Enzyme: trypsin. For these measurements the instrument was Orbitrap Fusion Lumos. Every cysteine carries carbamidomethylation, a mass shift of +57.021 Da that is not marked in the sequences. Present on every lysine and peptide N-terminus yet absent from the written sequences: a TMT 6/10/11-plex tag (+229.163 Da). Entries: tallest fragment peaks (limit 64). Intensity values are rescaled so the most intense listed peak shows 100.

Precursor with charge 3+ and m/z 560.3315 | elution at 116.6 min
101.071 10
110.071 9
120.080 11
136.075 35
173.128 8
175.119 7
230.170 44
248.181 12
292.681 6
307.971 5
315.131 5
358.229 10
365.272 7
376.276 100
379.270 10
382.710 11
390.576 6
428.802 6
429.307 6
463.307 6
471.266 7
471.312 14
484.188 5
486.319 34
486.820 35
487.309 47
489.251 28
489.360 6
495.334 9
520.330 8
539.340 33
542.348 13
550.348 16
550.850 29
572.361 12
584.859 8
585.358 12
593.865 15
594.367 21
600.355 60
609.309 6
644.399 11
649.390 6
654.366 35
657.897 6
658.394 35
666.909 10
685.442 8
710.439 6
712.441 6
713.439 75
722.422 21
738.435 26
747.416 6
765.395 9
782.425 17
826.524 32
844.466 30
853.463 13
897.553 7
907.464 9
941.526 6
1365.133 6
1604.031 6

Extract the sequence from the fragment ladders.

The 3+ precursor at m/z 560.3315 corresponds to a neutral mass of 1677.973 Da.

y ladder, starting at 19.018 for water plus a proton, read from the C-terminus:
y1 376.276: +357.258 = K(+229.16)
y2 539.340: +163.064 = Y
y3 654.366: +115.026 = D
y4 782.425: +128.059 = Q
y5 853.463: +71.038 = A
Step from the final y ion to the whole peptide (MH+): 825.52 = a stretch of undetermined residues

Here is the b series, read from the N-terminus and starting from a proton (1.007):
b1 358.229: +357.222 = Q with the terminal +229.16
b2 471.312: +113.083 = L/I
b3 600.355: +129.043 = E
b4 713.439: +113.084 = L/I
b5 826.524: +113.085 = L/I
b6 897.553: +71.029 = A

The assignment is QLELLAQDYK, and calculation gives its mass as 1677.971 Da. Caveat: nothing in these steps tells L from I.

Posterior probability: 99%
Labelled peaks: 376.276 is y1+, 713.439 is b4+, 600.355 is b3+, 230.170 is tag ion, 654.366 is y3+, 136.075 is imm(Y), 539.340 is y2+, 826.524 is b5+, 782.425 is y4+, 471.312 is b2+, 853.463 is y5+, 572.361 is a3+, 382.710 is y4-H2O++, 101.071 is imm(Q), 358.229 is b1+, 765.395 is y4-NH3+, 685.442 is a4+, 897.553 is b6+, 315.131 is int AQD